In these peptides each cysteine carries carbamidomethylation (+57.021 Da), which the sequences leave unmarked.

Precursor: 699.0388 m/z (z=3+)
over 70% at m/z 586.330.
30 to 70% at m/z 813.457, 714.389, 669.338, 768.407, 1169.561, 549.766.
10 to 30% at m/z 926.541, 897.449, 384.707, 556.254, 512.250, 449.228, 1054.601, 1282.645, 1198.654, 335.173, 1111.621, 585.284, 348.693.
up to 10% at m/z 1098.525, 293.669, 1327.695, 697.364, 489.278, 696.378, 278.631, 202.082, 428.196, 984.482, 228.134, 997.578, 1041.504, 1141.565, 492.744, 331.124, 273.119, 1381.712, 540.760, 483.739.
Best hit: GSAAARSVLLQVSSRDHGQR (confidence 0.60)
Matched peaks: 512.250 (y9-H2O^2); 585.284 (y10^2); 813.457 (b9); 926.541 (b10); 1041.504 (y9); 1054.601 (b11); 1169.561 (y10); 1282.645 (y11)

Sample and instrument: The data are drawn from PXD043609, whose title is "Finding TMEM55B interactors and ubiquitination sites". Material from Homo sapiens was analysed. The study asks how the lysosomal protein TMEM55B coordinates cellular responses to oxidative stress. GFP-tagged TMEM55B (wild type or the PPXY-motif mutant P66A) was immunoprecipitated from U2OS cells treated with or without sodium arsenite, and the interactors and ubiquitination sites of TMEM55B were identified by mass spectrometry. Conditions of this sample: strain: U2OS; material: cells; genotype: overexpression of TMEM55B-GFP; extract: GFP immunoprecipitation, gel bands. Cleaved with trypsin. Acquired on Orbitrap Fusion Lumos with HCD.